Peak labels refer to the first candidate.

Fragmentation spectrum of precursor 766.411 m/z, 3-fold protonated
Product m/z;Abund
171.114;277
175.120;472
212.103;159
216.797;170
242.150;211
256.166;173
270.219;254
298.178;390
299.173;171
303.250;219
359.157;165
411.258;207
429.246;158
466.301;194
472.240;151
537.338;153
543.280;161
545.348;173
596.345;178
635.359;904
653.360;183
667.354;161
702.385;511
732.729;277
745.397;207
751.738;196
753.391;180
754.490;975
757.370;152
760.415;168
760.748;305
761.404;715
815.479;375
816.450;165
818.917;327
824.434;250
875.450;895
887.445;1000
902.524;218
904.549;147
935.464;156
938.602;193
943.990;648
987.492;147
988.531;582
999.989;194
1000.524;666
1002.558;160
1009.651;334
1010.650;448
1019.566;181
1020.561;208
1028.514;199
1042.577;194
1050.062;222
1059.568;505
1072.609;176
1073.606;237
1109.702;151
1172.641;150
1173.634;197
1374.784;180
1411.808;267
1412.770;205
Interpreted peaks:
175.120 y1
635.359 y10 2+
761.404 y12 2+
818.917 y13 2+
887.445 y14 2+
943.990 y15 2+
1000.524 y16 2+
667.354 y16 3+
1050.062 y17 2+
732.729 y18 3+
298.178 b3
411.258 b4
1028.514 b9
935.464 y15-NH3 2+
171.114 a2
760.415 precursor-H2O 3+
760.748 precursor-NH3 3+
First choice: TPVLLHDHDERLHEAVFLR
Confidence: 0.90
PTMs: none; Molecular formula: C103H161N31O29; Calculated monoisotopic mass: 2296.2076 Da; Intensity explained: 37%; Bond coverage: 9 of 18; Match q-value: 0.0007; Source protein: Aminoacylase-1 (ACY1, Q03154); Residues: 368-386; Organism: Homo sapiens; Measured neutral mass: 2296.211 Da
Another precursor seems to contribute: ASAELALGENSEVLK/2 at m/z 765.91, with b4 359.157, b5 472.240, b6 543.280, y8 875.450, y9 988.531, y10 1059.568

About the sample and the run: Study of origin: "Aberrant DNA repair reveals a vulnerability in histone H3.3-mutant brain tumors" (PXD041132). organism=Homo sapiens. Sample conditions: strain: U2OS; material: cells (histone gel bands from total extract). Proteolysis: trypsin. Precursors were fragmented using HCD; instrument: Q Exactive HF.